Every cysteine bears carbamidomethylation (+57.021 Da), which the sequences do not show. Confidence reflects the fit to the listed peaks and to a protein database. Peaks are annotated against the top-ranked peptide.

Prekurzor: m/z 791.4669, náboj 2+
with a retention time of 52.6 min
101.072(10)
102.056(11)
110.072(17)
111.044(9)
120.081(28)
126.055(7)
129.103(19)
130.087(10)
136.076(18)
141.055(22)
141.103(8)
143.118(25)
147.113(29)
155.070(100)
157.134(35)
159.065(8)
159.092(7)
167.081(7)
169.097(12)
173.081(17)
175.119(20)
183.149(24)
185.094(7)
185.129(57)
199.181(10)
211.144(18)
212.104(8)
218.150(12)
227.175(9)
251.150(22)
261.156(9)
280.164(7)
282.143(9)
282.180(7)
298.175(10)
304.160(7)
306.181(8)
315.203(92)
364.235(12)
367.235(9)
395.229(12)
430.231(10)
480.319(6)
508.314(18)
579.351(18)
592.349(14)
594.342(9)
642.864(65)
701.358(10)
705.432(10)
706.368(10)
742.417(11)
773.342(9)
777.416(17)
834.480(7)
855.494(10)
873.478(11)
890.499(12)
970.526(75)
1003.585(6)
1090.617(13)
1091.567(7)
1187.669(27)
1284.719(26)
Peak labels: 315.203 (y3), 642.864 (y12^2), 185.129 (b2), 157.134 (a2), 147.113 (y1), 1187.669 (y11), 1284.719 (y12), 183.149 (internal-LP-28), 129.103 (y1-18), 579.351 (b6), 136.076 (immonium Y), 508.314 (internal-PPSLL), 211.144 (internal-LP), 777.416 (y7), 1090.617 (y10), 890.499 (y8), 395.229 (internal-LPPS), 218.150 (y2), 169.097 (internal-PA), 873.478 (y8-17), 130.087 (y1-17), 199.181 (internal-LL-28), 298.175 (y3-17), 430.231 (y4), 282.143 (internal-PPS), 227.175 (internal-LL), 594.342 (y11^2), 141.103 (internal-PA-28), 185.094 (internal-PS), 167.081 (internal-PS-18), 1003.585 (y9)
Peptide call: ALLPPSLLAYLDPAK - near certain
Mods: none; Chemical formula: C76H124N16O20; Precursor error: +0.9 ppm; Matched intensity: 54%; Backbone bonds with an ion: 11 of 14; Order not shown by the fragments: A1-L2, A9-L11

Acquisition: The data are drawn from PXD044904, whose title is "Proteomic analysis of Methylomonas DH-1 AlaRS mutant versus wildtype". Taxonomy: Methylomonas sp. The protease here was trypsin. Mass spectrometer Q Exactive Plus, fragmentation HCD.